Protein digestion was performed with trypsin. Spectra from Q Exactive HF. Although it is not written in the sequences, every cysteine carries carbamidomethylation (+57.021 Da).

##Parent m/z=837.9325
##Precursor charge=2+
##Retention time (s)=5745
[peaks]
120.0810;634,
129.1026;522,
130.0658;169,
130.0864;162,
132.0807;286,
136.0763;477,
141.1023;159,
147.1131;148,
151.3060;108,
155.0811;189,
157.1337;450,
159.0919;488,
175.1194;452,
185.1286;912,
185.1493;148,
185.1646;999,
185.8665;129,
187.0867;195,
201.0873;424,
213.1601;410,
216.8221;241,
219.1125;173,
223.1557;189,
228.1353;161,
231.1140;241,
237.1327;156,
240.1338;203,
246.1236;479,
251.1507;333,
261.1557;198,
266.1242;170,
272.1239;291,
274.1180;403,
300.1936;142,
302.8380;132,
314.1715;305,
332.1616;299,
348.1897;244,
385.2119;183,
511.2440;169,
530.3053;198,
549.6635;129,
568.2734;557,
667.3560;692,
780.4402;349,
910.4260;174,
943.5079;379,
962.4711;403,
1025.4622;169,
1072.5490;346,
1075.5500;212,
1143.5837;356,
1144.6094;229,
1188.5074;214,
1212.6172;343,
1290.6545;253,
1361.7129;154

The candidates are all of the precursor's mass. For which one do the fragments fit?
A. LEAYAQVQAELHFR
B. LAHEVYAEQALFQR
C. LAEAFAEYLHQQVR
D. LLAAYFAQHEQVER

(C)
b and y ions matched: 3 for A, 2 for B, 12 for C and 1 for D.

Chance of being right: 0.99
Identified fragments: 185.1286 [b2] | 667.3560 [y5] | 120.0810 [F immonium] | 136.0763 [Y immonium] | 175.1194 [y1] | 157.1337 [a2] | 943.5079 [y7] | 1143.5837 [y9] | 780.4402 [y6] | 1072.5490 [y8] | 314.1715 [b3] | 272.1239 [internal-AEA] | 1290.6545 [y10] | 530.3053 [y4] | 385.2119 [b4] | 1361.7129 [y11]
Likely co-fragmented peptide: LVSWYDNEVGYSNK, 2+, precursor 837.39. Ions: 147.1131 [y1] | 213.1601 [b2] | 261.1557 [y2] | 300.1936 [b3] | 348.1897 [y3] | 568.2734 [y5] | 910.4260 [y8] | 1188.5074 [y10]